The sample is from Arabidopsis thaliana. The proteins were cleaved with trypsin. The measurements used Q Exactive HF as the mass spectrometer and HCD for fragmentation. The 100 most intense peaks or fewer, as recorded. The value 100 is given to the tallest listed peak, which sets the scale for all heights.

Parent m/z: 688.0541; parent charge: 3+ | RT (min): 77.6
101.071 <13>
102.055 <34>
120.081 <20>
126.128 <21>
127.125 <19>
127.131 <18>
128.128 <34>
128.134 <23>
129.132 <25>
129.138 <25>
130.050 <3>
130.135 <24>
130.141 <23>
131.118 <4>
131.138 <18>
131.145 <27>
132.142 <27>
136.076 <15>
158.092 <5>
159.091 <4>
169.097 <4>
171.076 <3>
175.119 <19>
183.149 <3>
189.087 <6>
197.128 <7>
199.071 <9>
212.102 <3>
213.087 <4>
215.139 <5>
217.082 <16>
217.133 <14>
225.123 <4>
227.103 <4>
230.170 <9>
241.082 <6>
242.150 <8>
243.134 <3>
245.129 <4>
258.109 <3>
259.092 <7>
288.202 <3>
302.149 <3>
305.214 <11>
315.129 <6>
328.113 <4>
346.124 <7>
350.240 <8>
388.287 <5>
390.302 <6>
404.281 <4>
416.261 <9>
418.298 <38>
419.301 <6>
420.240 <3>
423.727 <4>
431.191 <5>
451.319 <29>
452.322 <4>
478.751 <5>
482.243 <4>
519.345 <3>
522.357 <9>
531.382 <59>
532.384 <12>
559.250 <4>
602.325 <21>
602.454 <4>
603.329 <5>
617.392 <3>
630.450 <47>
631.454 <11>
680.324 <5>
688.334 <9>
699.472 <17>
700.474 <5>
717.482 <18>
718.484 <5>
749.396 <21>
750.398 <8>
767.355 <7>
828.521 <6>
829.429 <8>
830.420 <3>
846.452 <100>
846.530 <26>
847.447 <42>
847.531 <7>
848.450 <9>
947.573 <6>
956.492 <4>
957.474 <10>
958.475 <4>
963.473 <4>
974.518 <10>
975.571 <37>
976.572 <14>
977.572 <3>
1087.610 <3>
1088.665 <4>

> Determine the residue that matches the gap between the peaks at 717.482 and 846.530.
Here the gap is 129.048, a match for glutamate (E) with its residue mass of 129.043.

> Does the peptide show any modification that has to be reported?
Yes, the peptide has a TMTpro tag on the N-terminus.

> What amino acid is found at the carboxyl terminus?
R (arginine).

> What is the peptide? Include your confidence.
(+304.21)-LLVSEELQPFGEQLR (99%)

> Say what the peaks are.
175.119 y1, 288.202 y2, 416.261 y3, 602.325 y5, 749.396 y6, 846.452 y7, 423.727 y7^2, 418.298 b1, 531.382 b2, 630.450 b3, 717.482 b4, 846.530 b5, 975.571 b6, 158.092 y1-NH3, 829.429 y7-NH3, 956.492 y8-H2O, 957.474 y8-NH3, 478.751 y8-H2O^2, 699.472 b4-H2O, 828.521 b5-H2O, 390.302 a1, 602.454 a3, 947.573 a6, 189.087 SE-CO internal, 199.071 SE-H2O internal, 215.139 EL-CO internal, 217.082 SE internal, 217.133 PF-CO internal, 225.123 EL-H2O internal, 241.082 EE-H2O internal, 242.150 LQ internal, 243.134 EL internal, 245.129 PF internal, 258.109 EQ internal, 259.092 EE internal, 302.149 PFG internal, 315.129 GEQ internal, 328.113 SEE-H2O internal, 346.124 SEE internal, 431.191 PFGE internal, 559.250 PFGEQ internal, 101.071 imm. Q, 102.055 imm. E, 120.081 imm. F, 305.214 intact tag, 126.128 reporter ion, 127.125 reporter ion, 127.131 reporter ion, 128.128 reporter ion, 128.134 reporter ion, 129.132 reporter ion, 129.138 reporter ion, 130.135 reporter ion, 130.141 reporter ion, 131.138 reporter ion, 131.145 reporter ion, 132.142 reporter ion, 419.301 b1 13C, 532.384 b2 13C, 603.329 y5 13C, 631.454 b3 13C, 700.474 b4-H2O 13C, 718.484 b4 13C, 750.398 y6 13C, 847.531 b5 13C, 958.475 y8-NH3 13C, 976.572 b6 13C, 977.572 b6 13C2